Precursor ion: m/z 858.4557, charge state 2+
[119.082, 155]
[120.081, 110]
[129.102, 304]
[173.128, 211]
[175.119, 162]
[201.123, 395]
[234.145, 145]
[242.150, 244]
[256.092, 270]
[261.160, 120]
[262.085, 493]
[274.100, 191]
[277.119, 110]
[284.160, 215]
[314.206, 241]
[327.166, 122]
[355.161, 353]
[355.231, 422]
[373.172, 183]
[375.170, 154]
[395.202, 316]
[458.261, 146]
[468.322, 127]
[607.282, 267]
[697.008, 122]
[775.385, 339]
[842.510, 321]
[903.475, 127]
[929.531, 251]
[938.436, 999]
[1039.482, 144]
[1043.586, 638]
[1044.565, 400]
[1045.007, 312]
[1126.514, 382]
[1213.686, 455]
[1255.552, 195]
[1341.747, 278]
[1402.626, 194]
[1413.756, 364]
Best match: TC[+57.0215]IQGINSPLSSVALR (confidence 0.90)
Mods: carbamidomethylation on C2
Elemental formula: C72H126N22O24S
Monoisotopic mass: 1714.9036 Da
Precursor mass error: -3.9 ppm
Share of listed intensity explained: 25%
Bonds covered: 7 of 15
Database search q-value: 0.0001
Precursor neutral mass: 1714.897 Da
Stretches of unproven order: T1-C2, G5-I6, P9-L15
Assignments: 175.119: y_1+ | 842.510: y_8+ | 929.531: y_9+ | 1043.586: y_10+ | 1213.686: y_12+ | 1341.747: y_13+ | 262.085: b_2+ | 375.170: b_3+

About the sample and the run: enzyme=trypsin. MS/MS fragmentation: HCD.